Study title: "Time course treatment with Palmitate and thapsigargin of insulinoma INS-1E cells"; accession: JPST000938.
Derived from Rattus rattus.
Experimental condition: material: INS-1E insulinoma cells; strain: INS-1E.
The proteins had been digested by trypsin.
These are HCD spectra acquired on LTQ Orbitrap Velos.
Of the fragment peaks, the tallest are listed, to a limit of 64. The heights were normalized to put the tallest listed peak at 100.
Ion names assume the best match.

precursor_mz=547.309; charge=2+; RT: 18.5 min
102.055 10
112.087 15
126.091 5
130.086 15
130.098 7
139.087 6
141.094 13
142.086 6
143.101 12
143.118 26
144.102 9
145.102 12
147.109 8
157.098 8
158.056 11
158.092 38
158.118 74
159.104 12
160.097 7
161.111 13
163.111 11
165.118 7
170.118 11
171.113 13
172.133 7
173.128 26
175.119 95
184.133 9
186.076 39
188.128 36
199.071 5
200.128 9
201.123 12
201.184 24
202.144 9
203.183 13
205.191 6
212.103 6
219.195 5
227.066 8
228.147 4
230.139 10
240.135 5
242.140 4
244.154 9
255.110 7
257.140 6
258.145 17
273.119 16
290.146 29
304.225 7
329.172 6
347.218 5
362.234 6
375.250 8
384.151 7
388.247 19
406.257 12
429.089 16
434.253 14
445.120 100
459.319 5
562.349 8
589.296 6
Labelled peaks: 175.119 is y1 +R, 290.146 is y2 +D, 589.296 is y5 +GLE, 406.257 is b1 +[iTRAQ8plex]-T, 562.349 is b3 +VG, 158.092 is y1-NH3, 273.119 is y2-NH3, 102.055 is E immonium, 112.087 is R-NH3 immonium
Putative IDs: {"[iTRAQ8plex]-TVGLEDR": "99%"}
Mods: an iTRAQ 8-plex tag on the N-terminus | Elemental formula: C39[13C]7H80N13[15N]O16 | Share of listed intensity explained: 23% | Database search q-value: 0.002 | Order not shown by the fragments: L4-E5